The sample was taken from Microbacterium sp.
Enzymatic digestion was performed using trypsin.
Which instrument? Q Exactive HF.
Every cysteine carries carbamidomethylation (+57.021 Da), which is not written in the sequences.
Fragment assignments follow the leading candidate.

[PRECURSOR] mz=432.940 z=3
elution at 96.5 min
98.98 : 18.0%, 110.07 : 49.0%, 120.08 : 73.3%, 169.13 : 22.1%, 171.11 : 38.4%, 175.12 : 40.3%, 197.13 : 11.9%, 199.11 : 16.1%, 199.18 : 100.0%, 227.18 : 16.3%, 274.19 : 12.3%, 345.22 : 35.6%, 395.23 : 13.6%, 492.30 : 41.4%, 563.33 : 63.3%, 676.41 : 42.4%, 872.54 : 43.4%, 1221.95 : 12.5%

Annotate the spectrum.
{"y1 +R": 175.12, "y2 +V": 274.19, "y3 +A": 345.22, "y4 +F": 492.30, "y5 +A": 563.33, "y6 +L": 676.41, "y8 +PV": 872.54, "b2 +LL": 227.18, "a2": 199.18, "internal PV-CO": 169.13, "internal AV": 171.11, "internal PV": 197.13, "internal PT": 199.11, "internal PTPV": 395.23, "immonium F": 120.08}

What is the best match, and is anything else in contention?
#1 LLPTPVLAFAVR (secure, 99%)

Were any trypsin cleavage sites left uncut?
Missed sites: 0.

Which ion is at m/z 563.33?
The annotation at m/z 563.33 is y5, which stands for the last 5 residues (AFAVR), charge 1+.